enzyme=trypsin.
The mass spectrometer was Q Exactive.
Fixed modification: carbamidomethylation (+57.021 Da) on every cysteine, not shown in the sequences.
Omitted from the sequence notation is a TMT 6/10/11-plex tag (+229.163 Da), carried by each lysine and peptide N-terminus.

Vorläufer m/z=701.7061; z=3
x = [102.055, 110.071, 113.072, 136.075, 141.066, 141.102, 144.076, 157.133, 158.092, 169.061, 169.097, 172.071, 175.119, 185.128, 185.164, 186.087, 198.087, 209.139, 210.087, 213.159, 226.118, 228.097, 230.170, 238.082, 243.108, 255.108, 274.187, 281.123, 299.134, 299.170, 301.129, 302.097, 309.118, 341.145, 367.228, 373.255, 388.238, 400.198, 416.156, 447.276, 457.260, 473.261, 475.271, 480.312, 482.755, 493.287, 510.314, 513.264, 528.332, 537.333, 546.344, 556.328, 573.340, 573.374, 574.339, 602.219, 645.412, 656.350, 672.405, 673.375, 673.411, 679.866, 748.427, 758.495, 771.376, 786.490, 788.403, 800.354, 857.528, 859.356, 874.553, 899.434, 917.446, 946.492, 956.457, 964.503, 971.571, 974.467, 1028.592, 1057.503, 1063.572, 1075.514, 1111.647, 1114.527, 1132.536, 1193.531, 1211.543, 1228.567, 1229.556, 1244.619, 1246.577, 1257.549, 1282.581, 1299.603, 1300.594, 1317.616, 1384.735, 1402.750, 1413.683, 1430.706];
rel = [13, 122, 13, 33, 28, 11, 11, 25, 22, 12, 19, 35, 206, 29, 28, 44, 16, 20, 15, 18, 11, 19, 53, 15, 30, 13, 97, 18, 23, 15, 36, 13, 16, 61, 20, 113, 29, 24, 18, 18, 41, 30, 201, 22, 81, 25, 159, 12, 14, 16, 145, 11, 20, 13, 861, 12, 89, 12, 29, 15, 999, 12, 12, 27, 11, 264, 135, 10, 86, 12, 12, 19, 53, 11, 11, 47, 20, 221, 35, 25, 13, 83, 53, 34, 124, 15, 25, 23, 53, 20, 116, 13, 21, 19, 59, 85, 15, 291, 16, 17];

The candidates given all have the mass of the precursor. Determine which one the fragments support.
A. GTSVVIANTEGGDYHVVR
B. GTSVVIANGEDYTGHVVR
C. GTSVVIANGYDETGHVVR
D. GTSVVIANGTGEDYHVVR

Candidate D, GTSVVIANGTGEDYHVVR.

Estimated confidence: 0.99
Fragment annotation: {"175.119": "y1", "274.187": "y2", "373.255": "y3", "510.314": "y4", "673.375": "y5", "788.403": "y6", "917.446": "y7", "974.467": "y8", "1075.514": "y9", "1132.536": "y10", "1246.577": "y11", "1317.616": "y12", "388.238": "b2", "475.271": "b3", "574.339": "b4", "673.411": "b5", "786.490": "b6", "857.528": "b7", "971.571": "b8", "1028.592": "b9", "158.092": "y1-NH3", "493.287": "y4-NH3", "656.350": "y5-NH3", "771.376": "y6-NH3", "899.434": "y7-H2O", "956.457": "y8-H2O", "1057.503": "y9-H2O", "1114.527": "y10-H2O", "1228.567": "y11-H2O", "1229.556": "y11-NH3", "1299.603": "y12-H2O", "1300.594": "y12-NH3", "457.260": "b3-H2O", "556.328": "b4-H2O", "447.276": "a3", "546.344": "a4", "645.412": "a5", "758.495": "a6", "144.076": "int(NG-CO)", "157.133": "int(IA-CO)", "172.071": "int(NG)", "185.128": "int(IA)", "185.164": "int(VI-CO)", "186.087": "int(AN)", "213.159": "int(VI)", "243.108": "int(ANG)", "299.170": "int(IAN)", "301.129": "int(YH)", "302.097": "int(GED)", "400.198": "int(YHV)", "416.156": "int(DYH)", "102.055": "imm. E", "110.071": "imm. H", "136.075": "imm. Y", "230.170": "whole tag"}